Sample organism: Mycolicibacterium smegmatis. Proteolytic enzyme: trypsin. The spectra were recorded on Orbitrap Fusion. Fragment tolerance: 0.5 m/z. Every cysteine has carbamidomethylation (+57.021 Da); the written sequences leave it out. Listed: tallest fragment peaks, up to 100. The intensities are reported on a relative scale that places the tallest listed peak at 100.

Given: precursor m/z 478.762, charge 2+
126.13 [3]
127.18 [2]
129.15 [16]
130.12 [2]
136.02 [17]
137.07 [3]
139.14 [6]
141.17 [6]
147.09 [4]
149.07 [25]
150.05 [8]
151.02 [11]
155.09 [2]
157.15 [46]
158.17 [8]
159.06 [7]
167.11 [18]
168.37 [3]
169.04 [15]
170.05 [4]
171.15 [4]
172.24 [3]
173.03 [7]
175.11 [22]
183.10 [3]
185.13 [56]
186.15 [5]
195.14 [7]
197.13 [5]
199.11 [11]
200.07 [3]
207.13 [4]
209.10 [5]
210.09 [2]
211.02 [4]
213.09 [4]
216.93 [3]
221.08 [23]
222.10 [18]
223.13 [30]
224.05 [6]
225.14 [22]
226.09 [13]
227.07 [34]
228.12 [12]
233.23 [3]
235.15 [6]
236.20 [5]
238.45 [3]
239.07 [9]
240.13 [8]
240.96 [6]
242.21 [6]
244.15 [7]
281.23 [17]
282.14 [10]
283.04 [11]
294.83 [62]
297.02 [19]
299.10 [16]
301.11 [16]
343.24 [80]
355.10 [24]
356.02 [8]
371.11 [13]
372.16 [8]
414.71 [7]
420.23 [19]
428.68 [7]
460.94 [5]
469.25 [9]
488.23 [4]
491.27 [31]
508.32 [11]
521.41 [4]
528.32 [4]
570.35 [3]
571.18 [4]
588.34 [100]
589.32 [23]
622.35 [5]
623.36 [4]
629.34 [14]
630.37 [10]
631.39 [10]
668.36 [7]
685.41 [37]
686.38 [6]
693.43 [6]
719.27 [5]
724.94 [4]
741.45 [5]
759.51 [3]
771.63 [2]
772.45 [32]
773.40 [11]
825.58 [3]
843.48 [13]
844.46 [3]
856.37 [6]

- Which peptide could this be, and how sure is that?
  LASPPAASSR
ID confidence: very strong, 99%
Close rivals: none found

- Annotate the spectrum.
  a2 at 157.15; b2-H2O at 167.11; y1 at 175.11; b2 at 185.13; y6^2 at 294.83; y7^2 at 343.24; y4 at 420.23; y5 at 491.27; y6-H2O at 570.35; y6 at 588.34; y6 13C at 589.32; y7-NH3 at 668.36; y7 at 685.41; y7 13C at 686.38; y8 at 772.45; y8 13C at 773.40; y9 at 843.48; y9 13C at 844.46

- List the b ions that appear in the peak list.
  b2.

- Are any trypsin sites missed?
  None present.

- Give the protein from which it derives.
  Polyketide synthase (pks, Q3L885), residues 3584 to 3593.

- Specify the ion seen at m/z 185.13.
  The m/z 185.13 peak is b2, meaning the first 2 residues (LA), charge 1+.